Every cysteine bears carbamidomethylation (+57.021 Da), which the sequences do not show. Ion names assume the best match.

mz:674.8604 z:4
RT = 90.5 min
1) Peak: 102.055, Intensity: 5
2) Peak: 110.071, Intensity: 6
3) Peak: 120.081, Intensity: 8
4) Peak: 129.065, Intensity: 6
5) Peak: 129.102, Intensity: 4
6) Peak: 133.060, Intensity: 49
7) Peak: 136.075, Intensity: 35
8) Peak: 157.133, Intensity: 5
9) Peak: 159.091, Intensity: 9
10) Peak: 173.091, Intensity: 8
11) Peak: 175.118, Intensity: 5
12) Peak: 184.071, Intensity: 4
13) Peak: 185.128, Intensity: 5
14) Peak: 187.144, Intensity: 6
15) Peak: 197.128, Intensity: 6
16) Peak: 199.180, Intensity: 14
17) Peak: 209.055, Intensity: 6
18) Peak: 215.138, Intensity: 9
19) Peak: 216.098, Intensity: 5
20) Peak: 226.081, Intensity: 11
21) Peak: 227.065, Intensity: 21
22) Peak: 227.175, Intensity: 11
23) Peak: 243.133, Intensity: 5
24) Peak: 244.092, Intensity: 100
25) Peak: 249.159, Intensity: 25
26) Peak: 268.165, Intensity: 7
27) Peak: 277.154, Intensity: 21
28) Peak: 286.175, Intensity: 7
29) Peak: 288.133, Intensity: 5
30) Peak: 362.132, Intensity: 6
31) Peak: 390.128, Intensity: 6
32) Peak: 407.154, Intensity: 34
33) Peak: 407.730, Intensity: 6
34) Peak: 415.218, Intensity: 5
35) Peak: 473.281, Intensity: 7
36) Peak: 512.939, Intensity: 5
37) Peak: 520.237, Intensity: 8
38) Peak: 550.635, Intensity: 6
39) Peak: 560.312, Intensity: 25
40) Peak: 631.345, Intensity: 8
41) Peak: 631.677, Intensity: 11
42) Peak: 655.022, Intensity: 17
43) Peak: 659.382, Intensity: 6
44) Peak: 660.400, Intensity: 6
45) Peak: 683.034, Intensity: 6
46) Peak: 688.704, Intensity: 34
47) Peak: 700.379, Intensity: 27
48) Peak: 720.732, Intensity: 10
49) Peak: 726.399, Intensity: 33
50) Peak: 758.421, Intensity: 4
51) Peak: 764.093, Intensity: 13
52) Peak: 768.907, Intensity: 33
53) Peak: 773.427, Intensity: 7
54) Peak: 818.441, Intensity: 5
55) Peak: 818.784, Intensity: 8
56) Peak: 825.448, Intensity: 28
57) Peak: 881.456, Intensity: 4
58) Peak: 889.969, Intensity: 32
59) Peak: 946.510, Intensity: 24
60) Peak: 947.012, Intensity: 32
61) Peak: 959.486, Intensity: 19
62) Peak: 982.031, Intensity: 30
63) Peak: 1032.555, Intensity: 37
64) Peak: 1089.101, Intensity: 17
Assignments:
175.12  y1
407.73  y7(2+)
700.38  y12(2+)
768.91  y13(2+)
512.94  y13(3+)
825.45  y14(2+)
550.64  y14(3+)
889.97  y15(2+)
946.51  y16(2+)
631.35  y16(3+)
982.03  y17(2+)
655.02  y17(3+)
1032.56  y18(2+)
688.70  y18(3+)
1089.10  y19(2+)
726.40  y19(3+)
764.09  y20(3+)
818.44  y21(3+)
244.09  b2
407.15  b3
520.24  b4
881.46  y15-17(2+)
226.08  b2-18
227.07  b2-17
390.13  b3-17
216.10  a2
157.13  internal-AL-28
173.09  internal-TA
185.13  internal-AL
187.14  internal-LT-28
197.13  internal-LT-18
199.18  internal-LL-28
215.14  internal-LT
227.18  internal-LL
243.13  internal-LE
249.16  internal-YL-28
268.17  internal-LTA-18
277.15  internal-YL
286.18  internal-LTA
415.22  internal-TALE
102.06  immonium E
110.07  immonium H
136.08  immonium Y
631.68  y16(3+) iso1
947.01  y16(2+) iso1
Top hit: DQYLLTALELHTELLESGRELPR
Certainty: 0.99
Modifications: none
Formula: C119H194N32O39
Calculated monoisotopic mass: 2695.4181 Da
Precursor mass error: -2.1 ppm
Explained intensity: 80%
Protein match: RAB11-binding protein RELCH (RELCH, Q9P260)

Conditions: Material from Homo sapiens was analysed. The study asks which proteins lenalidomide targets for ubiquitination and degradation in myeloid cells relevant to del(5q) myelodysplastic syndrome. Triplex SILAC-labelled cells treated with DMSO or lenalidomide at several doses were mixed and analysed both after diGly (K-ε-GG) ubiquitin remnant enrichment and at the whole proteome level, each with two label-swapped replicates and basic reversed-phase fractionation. Sample conditions: extract: whole proteome; method: triplex SILAC (light/medium/heavy), basic reversed-phase fractionation, Q Exactive; silac mix: light lenalidomide 1 uM, medium lenalidomide 10 uM, heavy DMSO; fraction: 15. Enzymatic digestion was performed using trypsin. The method of fragmentation was HCD.